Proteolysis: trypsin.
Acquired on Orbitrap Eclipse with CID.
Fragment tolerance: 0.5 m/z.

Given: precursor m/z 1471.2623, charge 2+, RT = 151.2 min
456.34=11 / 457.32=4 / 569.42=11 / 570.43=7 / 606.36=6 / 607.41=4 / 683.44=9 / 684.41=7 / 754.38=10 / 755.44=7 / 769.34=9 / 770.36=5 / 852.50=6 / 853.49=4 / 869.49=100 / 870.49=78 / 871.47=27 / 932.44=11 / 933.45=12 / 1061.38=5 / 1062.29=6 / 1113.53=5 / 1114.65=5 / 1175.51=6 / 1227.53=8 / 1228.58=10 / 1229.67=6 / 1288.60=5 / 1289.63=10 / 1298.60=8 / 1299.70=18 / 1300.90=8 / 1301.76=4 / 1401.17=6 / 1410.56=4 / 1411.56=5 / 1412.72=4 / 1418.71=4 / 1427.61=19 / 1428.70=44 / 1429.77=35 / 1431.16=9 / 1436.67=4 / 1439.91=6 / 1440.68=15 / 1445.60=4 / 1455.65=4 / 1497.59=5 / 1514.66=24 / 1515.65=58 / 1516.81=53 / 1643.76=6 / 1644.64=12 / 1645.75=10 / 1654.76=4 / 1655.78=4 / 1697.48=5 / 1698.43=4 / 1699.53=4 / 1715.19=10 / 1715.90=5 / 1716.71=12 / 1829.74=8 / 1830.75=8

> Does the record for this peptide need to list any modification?
Affirmative: a TMT 6/10/11-plex tag on the N-terminus and a TMT 6/10/11-plex tag on K21.

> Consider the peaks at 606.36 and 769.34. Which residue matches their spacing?
The match is tyrosine (Y): gap 162.98, residue mass 163.06.

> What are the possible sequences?
(tmt)-LLINADPFNAEPENLEYYTEK(tmt)
Confidence: 99%

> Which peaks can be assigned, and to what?
456.34 [b2], 457.32 [b2 M+1], 569.42 [b3], 606.36 [y3], 683.44 [b4], 754.38 [b5], 769.34 [y4], 770.36 [y4 M+1], 852.50 [b6-NH3], 853.49 [b6-NH3 M+1], 869.49 [b6], 932.44 [y5], 1061.38 [y6], 1113.53 [b8], 1227.53 [b9], 1288.60 [y8], 1298.60 [b10], 1427.61 [b11], 1497.59 [y10-NH3], 1514.66 [y10], 1643.76 [y11]

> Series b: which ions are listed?
b2, b3, b4, b5, b6, b8, b9, b10 and b11.

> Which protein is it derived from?
Diacylglycerol kinase delta (Dgkd, E9PUQ8), residues 743 to 763.